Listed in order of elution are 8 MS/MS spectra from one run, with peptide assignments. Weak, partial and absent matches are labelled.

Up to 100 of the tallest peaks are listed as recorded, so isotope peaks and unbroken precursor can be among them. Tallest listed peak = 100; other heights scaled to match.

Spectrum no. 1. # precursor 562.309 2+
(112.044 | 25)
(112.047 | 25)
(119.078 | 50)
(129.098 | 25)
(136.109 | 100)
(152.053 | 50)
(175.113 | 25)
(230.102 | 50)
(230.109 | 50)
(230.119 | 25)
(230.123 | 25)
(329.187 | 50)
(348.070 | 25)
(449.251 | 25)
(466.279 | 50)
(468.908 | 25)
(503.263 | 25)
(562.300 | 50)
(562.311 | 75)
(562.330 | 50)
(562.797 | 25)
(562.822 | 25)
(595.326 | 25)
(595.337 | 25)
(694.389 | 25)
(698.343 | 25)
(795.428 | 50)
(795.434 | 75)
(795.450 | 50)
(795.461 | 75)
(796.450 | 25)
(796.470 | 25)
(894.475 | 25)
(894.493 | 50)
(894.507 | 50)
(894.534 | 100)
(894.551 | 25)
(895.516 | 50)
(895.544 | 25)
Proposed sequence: TQVTVEYKR
How sure: 0.99
Mods: none | Chemical formula: C49H82N14O16 | Calculated mass: 1122.6033 Da | From protein: S-adenosylmethionine synthase (METM, A8HYU5) | Order not shown by the fragments: T1-Q2, Y7-R9
Assigned peaks: p 2+ at 562.311, y6 at 795.434, b2 at 230.109, b3 at 329.187, y3 at 466.279, y7 at 894.507, y7 iso1 at 895.516, y3-NH3 at 449.251, y8-NH3 2+ at 503.263, y4 at 595.326, y5 at 694.389

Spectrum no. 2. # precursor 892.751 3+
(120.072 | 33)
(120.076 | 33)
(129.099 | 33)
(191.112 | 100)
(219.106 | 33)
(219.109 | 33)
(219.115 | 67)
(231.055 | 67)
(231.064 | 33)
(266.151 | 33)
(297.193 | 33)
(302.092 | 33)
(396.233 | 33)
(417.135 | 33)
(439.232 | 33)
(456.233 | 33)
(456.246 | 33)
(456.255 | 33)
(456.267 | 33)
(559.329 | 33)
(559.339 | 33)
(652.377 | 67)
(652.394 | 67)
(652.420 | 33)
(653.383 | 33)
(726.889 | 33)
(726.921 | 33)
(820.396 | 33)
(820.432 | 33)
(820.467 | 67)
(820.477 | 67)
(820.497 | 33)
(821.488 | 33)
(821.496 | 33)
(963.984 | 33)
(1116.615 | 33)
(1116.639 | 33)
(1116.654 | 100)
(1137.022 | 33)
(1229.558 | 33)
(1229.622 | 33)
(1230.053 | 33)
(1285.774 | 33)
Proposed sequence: AFADDDDDDDEPAPAPAKPAPVPPSR
How sure: 0.90
Mods: none | Chemical formula: C115H170N30O44 | Calculated mass: 2675.1987 Da | From protein: TOG domain-containing protein (CHLRE_01g015600v5, A0A2K3E5R0) | Order not shown by the fragments: A1-F2, A3-D7, D8-E11, P12-A15, P16-K18, P19-A20, P21-V22, P23-R26
Assigned peaks: y11 at 1116.654, b2 at 219.115, y6 at 652.377, y8 at 820.467, internal PAP at 266.151, internal PAK at 297.193, y4-NH3 at 439.232, y4 at 456.255, y6 iso1 at 653.383, y15 2+ at 726.921, y19 2+ at 963.984, y24 2+ at 1229.558, y24 2+ iso1 at 1230.053

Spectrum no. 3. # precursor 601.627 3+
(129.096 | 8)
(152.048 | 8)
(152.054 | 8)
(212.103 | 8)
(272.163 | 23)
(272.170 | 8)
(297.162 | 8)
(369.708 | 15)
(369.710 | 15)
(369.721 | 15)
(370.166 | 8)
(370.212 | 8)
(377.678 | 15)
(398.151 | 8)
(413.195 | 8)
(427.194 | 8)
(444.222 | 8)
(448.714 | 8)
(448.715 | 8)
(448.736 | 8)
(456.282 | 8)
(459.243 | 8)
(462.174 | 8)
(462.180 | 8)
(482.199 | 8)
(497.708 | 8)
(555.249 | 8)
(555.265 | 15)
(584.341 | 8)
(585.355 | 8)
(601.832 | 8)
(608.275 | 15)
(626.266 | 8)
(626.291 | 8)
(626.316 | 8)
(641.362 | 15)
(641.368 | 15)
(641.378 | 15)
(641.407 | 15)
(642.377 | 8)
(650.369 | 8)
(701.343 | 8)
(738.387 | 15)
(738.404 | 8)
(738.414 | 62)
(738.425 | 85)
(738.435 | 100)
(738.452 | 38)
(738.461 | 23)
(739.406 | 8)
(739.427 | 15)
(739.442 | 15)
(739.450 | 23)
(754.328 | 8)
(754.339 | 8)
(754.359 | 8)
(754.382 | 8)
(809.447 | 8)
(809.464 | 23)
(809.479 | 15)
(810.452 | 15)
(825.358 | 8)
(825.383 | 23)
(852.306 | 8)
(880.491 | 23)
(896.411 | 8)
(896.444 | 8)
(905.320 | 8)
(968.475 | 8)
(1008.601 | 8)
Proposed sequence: ASAS[+79.9663]GAAGAAGAAAPGGAALPR
How sure: 0.65
Other candidates: AS[+79.9663]ASGAAGAAGAAAPGGAALPR (prob. 0.35)
From protein: Uncharacterized protein (CHLRE_11g482001v5, A0A2K3D8S7)
Assigned peaks, taking the likeliest candidate: y8 at 738.425, y9 at 809.464, b12-H3PO4 at 825.383, y10 at 880.491, y8 2+ at 369.721, y7 at 641.368, y19-H3PO4 2+ at 738.387, b3-H2O at 212.103, y2 at 272.170, b6-H3PO4 at 427.194, y4 at 456.282, b8-H3PO4 at 555.249, y6 at 584.341, b9-H3PO4 at 626.291, y7 iso1 at 642.377, b11-H3PO4 at 754.339, b11 at 852.306, b13-H3PO4 at 896.411

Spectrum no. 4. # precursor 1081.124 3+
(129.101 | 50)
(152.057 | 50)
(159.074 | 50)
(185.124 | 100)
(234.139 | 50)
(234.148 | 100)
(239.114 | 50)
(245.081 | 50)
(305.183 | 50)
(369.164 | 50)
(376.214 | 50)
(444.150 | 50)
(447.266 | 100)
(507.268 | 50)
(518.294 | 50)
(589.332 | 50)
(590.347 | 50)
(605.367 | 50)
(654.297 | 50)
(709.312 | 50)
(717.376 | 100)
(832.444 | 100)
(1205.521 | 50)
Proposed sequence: ALASQT[+79.9663]THLLDDDESDDEDDEDAAAAAAASK
How sure: 0.30
Other candidates: ALAS[+79.9663]QTTHLLDDDESDDEEDEDGAAAAAASK (prob. 0.10); ALASQT[+79.9663]THLLDDDESDDEEDEDGAAAAAASK (prob. 0.05); ALASQTT[+79.9663]HLLDDDESDDEEDEDGAAAAAASK (prob. 0.05)
Assigned peaks, taking the likeliest candidate: y2 at 234.148, y5 at 447.266, y1-H2O at 129.101, y3 at 305.183, y4 at 376.214, y6 at 518.294, y7 at 589.332, y13 at 1205.521

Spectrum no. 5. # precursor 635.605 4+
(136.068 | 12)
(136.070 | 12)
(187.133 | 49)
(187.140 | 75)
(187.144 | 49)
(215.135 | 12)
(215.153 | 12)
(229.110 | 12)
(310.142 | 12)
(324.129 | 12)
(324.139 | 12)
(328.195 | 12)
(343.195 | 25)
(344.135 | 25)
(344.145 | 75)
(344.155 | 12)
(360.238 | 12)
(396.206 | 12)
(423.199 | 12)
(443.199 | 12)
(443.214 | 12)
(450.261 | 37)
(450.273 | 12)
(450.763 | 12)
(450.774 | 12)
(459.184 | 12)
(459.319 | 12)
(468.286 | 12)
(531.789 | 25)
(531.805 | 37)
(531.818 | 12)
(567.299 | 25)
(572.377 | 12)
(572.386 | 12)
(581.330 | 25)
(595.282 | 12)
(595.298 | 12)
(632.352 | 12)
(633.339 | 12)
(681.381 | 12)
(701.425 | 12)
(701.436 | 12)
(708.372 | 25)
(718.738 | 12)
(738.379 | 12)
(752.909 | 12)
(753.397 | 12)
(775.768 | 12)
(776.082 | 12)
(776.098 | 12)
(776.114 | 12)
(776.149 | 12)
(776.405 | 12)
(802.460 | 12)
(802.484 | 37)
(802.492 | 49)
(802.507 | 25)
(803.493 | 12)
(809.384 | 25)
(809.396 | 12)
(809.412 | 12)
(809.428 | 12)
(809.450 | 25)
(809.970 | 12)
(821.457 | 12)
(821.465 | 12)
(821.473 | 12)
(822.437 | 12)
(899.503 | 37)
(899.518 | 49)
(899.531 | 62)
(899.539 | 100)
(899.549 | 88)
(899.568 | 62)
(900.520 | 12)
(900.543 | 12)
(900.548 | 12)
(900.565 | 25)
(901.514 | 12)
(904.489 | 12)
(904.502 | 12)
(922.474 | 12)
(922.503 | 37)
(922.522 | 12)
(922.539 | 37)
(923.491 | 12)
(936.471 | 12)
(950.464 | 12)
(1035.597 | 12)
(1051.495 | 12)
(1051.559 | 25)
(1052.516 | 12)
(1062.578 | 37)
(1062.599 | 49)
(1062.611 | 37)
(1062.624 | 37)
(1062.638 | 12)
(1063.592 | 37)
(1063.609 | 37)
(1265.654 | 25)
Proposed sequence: TLTAVHDAILDDLVYPTEIVGKR
How sure: 0.99
Mods: none | Chemical formula: C114H187N29O36 | Calculated mass: 2538.3694 Da | From protein: 40S ribosomal protein S7 (CHLRE_12g498900v5, A8JGI9) | Order not shown by the fragments: T1-L2, T3-D7, I19-V20, G21-R23
Assigned peaks: internal LDD at 344.145, y8 at 899.531, a2 at 187.144, y9 at 1062.599, y9 2+ at 531.805, y7 at 802.484, b9 at 922.503, y10 2+ at 581.330, y14 2+ at 809.450, b12 at 1265.654, y3 at 360.238, b8-H2O 2+ at 396.206, internal AVHD at 423.199, internal DDLV at 443.214, y8 2+ at 450.273, y8 2+ iso1 at 450.774, b5-H2O at 468.286, y5 at 572.386, b12 2+ at 633.339, y6 at 701.436, b7 at 738.379, y13 2+ at 752.909, y21 3+ at 775.768, y21 3+ iso1 at 776.098, y7 iso1 at 803.493, b8 at 809.412, y16 2+ at 901.514, b9-H2O at 904.489, b10 at 1035.597

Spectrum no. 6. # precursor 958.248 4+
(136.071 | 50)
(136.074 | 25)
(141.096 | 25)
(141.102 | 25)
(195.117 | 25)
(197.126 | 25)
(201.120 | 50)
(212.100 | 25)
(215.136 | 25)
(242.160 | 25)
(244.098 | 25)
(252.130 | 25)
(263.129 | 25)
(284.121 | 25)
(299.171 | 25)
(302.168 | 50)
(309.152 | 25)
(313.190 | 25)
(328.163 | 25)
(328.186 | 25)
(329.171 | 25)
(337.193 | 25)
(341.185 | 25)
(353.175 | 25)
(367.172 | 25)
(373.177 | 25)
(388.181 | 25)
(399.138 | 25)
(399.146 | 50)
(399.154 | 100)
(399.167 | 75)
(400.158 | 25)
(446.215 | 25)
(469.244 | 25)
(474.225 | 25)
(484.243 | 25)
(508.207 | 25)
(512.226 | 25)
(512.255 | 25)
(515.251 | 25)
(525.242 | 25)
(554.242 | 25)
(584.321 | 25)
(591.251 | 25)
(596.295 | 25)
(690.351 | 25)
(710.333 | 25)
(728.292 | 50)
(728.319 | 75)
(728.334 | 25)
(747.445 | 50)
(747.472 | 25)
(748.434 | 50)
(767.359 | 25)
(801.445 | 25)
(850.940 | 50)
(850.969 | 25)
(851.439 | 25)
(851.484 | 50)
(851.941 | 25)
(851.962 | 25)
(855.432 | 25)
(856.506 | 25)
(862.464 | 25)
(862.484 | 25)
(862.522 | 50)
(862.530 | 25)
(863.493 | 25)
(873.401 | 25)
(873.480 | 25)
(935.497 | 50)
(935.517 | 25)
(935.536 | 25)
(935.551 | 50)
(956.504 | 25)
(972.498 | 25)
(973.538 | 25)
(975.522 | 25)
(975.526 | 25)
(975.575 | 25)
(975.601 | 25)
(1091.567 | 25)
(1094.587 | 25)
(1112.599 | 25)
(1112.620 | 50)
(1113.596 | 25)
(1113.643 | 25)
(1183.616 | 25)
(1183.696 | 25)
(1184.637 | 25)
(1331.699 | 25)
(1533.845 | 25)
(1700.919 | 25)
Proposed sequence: DGSITSIQAVYVPADDLTDPAPATTFAHLDATTVLSR
How sure: 0.60
Assigned peaks: y7 at 747.445, y10 at 1112.620, b4 at 373.177, b5 at 474.225, y16 2+ at 850.969, b9-H2O at 855.432, y8 at 862.464, b10 at 972.498, b13 at 1331.699, y16 at 1700.919

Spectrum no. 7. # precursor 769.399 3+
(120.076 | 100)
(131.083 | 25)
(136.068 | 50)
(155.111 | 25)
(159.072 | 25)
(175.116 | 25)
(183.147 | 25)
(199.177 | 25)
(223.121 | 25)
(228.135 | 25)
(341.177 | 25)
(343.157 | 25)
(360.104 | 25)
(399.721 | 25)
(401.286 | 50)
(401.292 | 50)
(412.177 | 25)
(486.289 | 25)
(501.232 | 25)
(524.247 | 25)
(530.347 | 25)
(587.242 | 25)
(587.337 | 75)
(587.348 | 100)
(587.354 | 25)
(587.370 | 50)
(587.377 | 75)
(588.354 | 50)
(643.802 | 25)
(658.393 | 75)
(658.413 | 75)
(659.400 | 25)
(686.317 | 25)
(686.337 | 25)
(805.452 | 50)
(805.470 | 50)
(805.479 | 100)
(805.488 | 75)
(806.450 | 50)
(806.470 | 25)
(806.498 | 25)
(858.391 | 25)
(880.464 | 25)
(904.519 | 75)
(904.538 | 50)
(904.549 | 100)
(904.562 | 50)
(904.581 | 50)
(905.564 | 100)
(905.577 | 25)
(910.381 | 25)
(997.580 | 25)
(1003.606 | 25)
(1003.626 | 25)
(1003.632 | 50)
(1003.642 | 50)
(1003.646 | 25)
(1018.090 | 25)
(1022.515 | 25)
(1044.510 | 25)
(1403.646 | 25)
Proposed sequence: VQDDEVGDGTTSVVVFAGELLR
How sure: 0.90
Mods: none | Chemical formula: C99H160N26O37 | Calculated mass: 2305.1438 Da | From protein: CCT-beta (CHLRE_09g416750v5, A0A2K3DG23) | Order not shown by the fragments: V1-Q2, D4-E5, V6-V13, G18-E19
Assigned peaks: y6 at 658.393, y8 at 904.519, y3 at 401.286, y7 at 805.452, y1 at 175.116, b2 at 228.135, b3 at 343.157, b5 at 587.242, y5 at 587.354, y6 iso1 at 659.400, y9 at 1003.606

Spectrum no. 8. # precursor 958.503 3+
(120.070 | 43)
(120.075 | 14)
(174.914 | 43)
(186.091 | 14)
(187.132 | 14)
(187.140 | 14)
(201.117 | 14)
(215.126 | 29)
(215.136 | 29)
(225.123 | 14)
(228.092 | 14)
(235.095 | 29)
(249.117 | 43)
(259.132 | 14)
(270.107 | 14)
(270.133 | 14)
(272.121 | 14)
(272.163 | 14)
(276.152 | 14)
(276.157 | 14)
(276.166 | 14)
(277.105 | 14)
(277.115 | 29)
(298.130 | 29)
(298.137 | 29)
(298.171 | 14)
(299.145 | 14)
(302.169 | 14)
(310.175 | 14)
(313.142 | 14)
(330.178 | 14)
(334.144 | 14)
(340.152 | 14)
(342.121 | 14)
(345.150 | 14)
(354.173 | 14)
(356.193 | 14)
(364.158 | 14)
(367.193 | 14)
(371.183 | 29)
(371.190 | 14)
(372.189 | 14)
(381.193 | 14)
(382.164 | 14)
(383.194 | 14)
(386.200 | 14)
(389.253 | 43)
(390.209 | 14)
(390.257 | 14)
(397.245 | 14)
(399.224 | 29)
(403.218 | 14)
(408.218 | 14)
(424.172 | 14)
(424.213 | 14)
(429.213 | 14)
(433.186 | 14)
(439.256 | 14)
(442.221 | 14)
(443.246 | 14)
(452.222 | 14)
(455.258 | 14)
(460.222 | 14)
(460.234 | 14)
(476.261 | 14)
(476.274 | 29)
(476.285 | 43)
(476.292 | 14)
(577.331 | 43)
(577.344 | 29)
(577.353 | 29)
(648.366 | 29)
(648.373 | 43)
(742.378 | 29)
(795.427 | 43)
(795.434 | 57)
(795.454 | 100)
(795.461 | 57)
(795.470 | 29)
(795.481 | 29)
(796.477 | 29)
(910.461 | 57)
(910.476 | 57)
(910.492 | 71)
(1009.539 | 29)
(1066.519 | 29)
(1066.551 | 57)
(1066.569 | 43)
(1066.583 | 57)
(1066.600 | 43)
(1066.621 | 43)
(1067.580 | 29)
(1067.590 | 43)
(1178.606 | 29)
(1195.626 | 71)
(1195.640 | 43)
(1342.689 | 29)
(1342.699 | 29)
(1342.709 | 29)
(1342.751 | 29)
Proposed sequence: TLSSAAQTTIELDSLFEGVDFATSITR
How sure: 0.99
Mods: none | Chemical formula: C125H201N31O46 | Calculated mass: 2872.4342 Da | Order not shown by the fragments: T1-L2, S4-A5, A6-L15, F16-E17, T26-R27
Assigned peaks: y7 at 795.434, y8 at 910.461, y10 at 1066.551, y3 at 389.253, y4 at 476.285, y5 at 577.331, b2 at 215.136, y6 at 648.366, b8-H2O at 742.378, y9 at 1009.539, y12 at 1342.689, y2 at 276.166, b3 at 302.169, b4-H2O at 371.190, internal AAQT at 372.189, y3 iso1 at 390.257, internal TSIT at 403.218, b5-H2O at 442.221, b5 at 460.234

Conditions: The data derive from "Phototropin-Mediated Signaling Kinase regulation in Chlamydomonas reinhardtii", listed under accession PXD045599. The sample is from Chlamydomonas reinhardtii. Phosphoproteomics of Chlamydomonas reinhardtii wild type and phototropin mutant cells to find kinases in the phototropin signaling pathway. Cells were dark acclimated and then exposed to blue light. Protein cleavage by trypsin. Acquisition was done on TripleTOF 5600.